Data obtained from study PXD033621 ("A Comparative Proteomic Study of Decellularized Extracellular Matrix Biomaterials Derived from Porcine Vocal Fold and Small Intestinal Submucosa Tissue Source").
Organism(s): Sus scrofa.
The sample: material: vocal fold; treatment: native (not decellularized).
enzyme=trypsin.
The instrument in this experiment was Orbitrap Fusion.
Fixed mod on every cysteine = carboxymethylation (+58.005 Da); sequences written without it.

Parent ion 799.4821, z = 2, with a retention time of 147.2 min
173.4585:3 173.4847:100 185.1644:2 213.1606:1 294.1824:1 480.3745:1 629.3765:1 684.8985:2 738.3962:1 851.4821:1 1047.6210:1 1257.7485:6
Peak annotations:
294.1824	y2
1047.6210	y9
1257.7485	y11
629.3765	y11++
213.1606	b2
684.8985	y12-NH3++
185.1644	a2
Putative IDs:
1) VLQPLEEAVVIIFK: 90%
Modifications: none; Molecular formula: C77H128N16O20; Calculated monoisotopic mass: 1596.9491 Da; Error: +0.4 ppm; Intensity explained: 12%; Bond coverage: 4 of 13; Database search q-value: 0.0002; Precursor neutral mass: 1596.950 Da; Order not fixed by the main ion series: V1-L2, P4-L5, E6-I12, F13-K14